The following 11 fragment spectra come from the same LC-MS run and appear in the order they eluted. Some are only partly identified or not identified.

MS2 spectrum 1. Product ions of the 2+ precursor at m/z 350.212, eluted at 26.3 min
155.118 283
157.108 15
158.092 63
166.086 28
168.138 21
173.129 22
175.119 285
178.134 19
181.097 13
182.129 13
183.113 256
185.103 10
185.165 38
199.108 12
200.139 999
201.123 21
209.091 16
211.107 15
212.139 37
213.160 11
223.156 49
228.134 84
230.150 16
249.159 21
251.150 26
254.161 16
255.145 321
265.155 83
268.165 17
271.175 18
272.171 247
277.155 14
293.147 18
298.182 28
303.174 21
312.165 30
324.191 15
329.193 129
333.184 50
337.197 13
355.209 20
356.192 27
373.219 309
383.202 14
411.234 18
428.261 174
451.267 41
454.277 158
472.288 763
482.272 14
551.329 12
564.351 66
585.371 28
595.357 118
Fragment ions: nothing assigned
Candidates: none found
Precursor neutral mass: 698.409 Da

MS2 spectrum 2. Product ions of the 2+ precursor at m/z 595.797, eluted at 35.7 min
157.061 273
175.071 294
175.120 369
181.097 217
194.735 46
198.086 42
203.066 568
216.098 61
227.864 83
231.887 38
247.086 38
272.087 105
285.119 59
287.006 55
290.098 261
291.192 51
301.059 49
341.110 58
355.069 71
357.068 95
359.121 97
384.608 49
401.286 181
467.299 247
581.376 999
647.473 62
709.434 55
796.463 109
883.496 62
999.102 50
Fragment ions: nothing assigned
Candidates: no confident match
Precursor neutral mass: 1189.579 Da

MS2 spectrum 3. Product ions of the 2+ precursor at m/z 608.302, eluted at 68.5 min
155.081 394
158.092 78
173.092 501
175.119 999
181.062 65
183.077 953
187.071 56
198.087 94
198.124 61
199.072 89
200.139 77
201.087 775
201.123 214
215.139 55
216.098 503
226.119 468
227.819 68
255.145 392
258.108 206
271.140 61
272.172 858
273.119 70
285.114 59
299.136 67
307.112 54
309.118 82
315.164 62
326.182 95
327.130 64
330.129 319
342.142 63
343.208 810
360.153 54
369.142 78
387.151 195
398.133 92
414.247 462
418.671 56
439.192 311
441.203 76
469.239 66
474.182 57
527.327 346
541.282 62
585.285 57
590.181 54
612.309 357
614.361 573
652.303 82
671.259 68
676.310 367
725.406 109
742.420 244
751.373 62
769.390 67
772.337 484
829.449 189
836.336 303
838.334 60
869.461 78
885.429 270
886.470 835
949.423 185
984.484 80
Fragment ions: 175.119 y1; 183.077 b2-H2O; 272.172 y2; 886.470 y9; 343.208 y3; 201.087 b2; 614.361 y6; 216.098 internal-SQ; 173.092 a2; 414.247 y4; 255.145 y2-NH3; 527.327 y5; 330.129 b3; 742.420 y7; 201.123 internal-SL; 258.108 internal-AEG; 387.151 b4; 829.449 y8; 326.182 y3-NH3; 198.087 internal-SQ-H2O; 369.142 b4-H2O; 158.092 y1-NH3; 273.119 internal-GSQ; 671.259 b7-H2O; 474.182 b5; 187.071 internal-EG; 360.153 internal-GSQS
Candidates:
1. [Acetyl]-SAEGSQSLAAPR (prob. 0.99)
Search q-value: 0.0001
Precursor neutral mass: 1214.589 Da

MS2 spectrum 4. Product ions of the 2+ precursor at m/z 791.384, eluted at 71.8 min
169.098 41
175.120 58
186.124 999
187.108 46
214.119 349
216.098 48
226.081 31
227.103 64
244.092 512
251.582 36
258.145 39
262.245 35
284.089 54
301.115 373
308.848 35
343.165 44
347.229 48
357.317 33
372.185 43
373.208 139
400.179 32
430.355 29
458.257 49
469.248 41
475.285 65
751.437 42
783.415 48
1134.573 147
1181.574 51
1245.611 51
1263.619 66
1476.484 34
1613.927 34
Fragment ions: nothing assigned
Candidates: no peptide assigned
Precursor neutral mass: 1580.753 Da

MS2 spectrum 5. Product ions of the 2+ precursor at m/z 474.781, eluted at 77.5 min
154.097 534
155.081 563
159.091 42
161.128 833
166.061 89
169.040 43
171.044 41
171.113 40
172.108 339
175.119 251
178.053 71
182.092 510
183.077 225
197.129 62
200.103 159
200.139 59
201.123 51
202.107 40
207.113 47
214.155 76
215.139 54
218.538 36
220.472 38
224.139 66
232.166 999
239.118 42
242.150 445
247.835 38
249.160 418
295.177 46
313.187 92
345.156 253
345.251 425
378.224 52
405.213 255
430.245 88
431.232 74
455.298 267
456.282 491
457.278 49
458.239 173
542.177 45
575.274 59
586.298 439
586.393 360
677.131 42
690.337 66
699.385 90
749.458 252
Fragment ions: nothing assigned
Candidates: no confident match
Precursor neutral mass: 947.547 Da

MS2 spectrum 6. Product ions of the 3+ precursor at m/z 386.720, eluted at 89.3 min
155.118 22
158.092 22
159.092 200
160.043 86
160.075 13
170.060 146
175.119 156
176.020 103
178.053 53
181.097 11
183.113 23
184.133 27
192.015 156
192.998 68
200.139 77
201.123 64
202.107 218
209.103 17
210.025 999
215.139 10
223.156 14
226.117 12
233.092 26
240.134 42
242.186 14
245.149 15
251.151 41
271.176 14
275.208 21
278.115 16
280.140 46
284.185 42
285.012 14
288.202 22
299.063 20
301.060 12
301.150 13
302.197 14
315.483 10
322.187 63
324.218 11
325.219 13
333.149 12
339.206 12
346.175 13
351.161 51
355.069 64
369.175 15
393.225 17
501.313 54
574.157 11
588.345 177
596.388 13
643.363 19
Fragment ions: nothing assigned
Candidates: no peptide assigned
Precursor neutral mass: 1157.138 Da

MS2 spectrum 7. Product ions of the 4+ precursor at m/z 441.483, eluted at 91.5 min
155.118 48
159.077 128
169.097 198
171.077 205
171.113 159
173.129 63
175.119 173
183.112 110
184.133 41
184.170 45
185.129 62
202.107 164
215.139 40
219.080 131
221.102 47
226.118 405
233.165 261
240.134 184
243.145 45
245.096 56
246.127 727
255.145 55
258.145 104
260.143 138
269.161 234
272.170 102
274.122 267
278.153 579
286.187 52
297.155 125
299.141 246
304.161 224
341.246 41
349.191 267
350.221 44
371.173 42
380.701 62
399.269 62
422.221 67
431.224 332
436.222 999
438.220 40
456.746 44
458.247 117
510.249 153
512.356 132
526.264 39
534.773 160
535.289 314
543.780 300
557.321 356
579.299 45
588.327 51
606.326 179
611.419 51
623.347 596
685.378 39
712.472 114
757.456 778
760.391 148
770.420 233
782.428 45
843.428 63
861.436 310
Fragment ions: 436.222 y4; 246.127 a2; 278.153 y2; 226.118 internal-PAG; 431.224 b7++; 535.289 y5; 861.436 b7; 543.780 b10++; 274.122 b2; 349.191 y3; 169.097 internal-PA; 240.134 internal-AVS-H2O; 606.326 y6; 534.773 b10-H2O++; 171.113 internal-AV; 510.249 b4; 760.391 b6; 260.143 y2-H2O; 159.077 internal-SA; 297.155 internal-PAGA; 258.145 internal-AVS; 422.221 b7-H2O++; 843.428 b7-H2O; 380.701 b6++; 579.299 b11++; 350.221 internal-IVH
Candidates:
1. C[Carbamidomethyl]IVHIHTPAGAAVSAMK (prob. 0.99)
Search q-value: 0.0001
Precursor neutral mass: 1761.903 Da

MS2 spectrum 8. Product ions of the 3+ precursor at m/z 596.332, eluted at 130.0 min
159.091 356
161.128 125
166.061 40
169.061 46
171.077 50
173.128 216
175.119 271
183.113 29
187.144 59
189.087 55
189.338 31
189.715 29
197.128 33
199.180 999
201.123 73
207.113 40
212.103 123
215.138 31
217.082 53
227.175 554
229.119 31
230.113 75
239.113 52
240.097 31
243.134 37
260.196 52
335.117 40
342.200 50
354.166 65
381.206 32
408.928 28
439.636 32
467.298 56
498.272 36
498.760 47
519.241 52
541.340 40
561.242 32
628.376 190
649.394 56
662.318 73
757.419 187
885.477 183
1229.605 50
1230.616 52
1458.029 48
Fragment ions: nothing assigned
Candidates: none found
Precursor neutral mass: 1785.974 Da

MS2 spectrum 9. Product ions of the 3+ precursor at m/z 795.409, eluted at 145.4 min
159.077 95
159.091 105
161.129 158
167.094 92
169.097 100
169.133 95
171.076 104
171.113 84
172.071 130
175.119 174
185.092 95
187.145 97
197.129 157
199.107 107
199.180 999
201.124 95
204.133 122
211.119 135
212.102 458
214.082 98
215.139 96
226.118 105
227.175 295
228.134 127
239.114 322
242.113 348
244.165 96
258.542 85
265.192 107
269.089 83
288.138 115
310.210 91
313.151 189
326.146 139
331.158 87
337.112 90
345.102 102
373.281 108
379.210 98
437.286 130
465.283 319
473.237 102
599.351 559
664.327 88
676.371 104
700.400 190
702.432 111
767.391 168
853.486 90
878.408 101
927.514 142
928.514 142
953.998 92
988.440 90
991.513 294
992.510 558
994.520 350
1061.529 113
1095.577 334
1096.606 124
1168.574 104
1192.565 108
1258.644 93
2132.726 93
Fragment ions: nothing assigned
Candidates: no confident match
Precursor neutral mass: 2383.205 Da

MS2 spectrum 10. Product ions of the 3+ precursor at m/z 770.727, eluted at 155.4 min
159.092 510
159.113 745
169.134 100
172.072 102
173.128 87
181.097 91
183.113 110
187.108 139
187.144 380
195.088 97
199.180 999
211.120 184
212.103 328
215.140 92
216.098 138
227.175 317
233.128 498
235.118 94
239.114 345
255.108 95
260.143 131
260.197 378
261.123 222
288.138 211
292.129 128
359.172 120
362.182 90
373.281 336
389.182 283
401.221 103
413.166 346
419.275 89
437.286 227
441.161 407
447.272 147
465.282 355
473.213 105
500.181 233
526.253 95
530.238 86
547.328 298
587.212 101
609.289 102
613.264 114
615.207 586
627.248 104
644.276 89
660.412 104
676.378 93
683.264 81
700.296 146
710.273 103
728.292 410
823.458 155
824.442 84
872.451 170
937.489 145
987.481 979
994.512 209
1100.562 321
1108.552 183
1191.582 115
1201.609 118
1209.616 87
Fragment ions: nothing assigned
Candidates: no reliable match
Precursor neutral mass: 2309.159 Da

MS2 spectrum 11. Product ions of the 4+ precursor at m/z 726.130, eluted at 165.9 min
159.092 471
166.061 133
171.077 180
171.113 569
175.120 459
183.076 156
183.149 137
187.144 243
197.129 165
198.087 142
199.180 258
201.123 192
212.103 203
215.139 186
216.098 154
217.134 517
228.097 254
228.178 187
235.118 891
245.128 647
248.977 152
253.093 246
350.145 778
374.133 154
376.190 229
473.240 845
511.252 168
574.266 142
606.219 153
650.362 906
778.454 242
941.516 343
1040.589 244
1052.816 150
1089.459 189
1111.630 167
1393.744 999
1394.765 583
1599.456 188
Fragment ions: 1393.744 y13; 650.362 y6; 473.240 internal-PFLD; 350.145 internal-PHD; 171.113 b2; 175.120 y1; 941.516 y8; 1040.589 y9; 778.454 y7; 1111.630 y10
Candidates:
1. IGSTTNPFLDIPHDPNAAVYKSGFLAR (prob. 0.90)
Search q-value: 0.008
Precursor neutral mass: 2900.491 Da

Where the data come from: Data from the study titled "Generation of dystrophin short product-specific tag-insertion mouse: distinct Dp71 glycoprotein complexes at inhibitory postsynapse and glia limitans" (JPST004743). The sample was sourced from Mus musculus. The study built a mouse with a hemagglutinin (HA) tag inserted specifically into the short dystrophin product Dp71, to follow native Dp71 expression in the brain. Anti-HA pull-downs were used to find Dp71 binding partners in synaptic and glial complexes. The one run deposited comes from the tag-insertion (transgenic) mouse. The enzyme used for digestion was trypsin. Spectra were acquired by HCD fragmentation; the instrument was Q Exactive.